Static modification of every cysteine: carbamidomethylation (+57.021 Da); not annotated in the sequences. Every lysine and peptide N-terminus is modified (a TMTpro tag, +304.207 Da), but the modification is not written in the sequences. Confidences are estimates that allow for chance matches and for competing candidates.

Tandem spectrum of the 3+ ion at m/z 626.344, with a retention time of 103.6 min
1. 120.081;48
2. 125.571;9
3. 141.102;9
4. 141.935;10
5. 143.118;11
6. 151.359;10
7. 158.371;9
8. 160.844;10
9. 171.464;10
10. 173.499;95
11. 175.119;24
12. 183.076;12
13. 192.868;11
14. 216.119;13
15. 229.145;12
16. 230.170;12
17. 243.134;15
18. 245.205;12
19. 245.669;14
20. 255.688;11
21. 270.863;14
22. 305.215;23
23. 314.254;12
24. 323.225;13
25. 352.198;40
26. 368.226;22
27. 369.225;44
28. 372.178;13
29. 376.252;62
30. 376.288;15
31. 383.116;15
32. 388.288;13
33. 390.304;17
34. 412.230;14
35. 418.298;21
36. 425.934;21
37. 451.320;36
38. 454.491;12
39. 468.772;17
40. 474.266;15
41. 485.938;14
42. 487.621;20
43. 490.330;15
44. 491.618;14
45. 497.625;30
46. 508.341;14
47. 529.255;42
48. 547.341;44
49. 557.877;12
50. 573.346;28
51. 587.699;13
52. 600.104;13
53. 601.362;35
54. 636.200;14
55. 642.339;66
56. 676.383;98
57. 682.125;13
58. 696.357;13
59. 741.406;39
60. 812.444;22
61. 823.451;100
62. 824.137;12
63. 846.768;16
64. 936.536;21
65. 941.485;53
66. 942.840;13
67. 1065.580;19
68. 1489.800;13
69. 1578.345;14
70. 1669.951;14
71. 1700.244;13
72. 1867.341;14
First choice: IEEFLEAVLCPPR (0.99)
PTMs: only the fixed ones
Chemical formula: C79[13C]7H138N18[15N]2O24S
Bond coverage: 11 of 12
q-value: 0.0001
Protein match: Chloride intracellular channel protein 1 (Clic1, Q6MG61)
Protein positions: 80-92
Species: Rattus norvegicus
Residues whose order the peaks leave open: none
Fragment matches: {"823.45": "b4+", "676.38": "b3+", "642.34": "y5+", "941.49": "y8+", "120.08": "F immonium", "369.23": "y3+", "547.34": "b2+", "529.26": "y4+", "352.20": "y3-NH3+", "741.41": "y6+", "175.12": "y1+", "305.22": "cleaved tag", "812.44": "y7+", "418.30": "b1+", "936.54": "b5+", "1065.58": "b6+", "390.30": "a1+", "243.13": "internal LE"}

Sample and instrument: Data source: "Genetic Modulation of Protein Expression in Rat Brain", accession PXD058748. Sample species: Rattus norvegicus. Experimental condition: material: whole brain. The proteins underwent trypsin digestion. MS2 spectra: HCD, acquired on Orbitrap Fusion.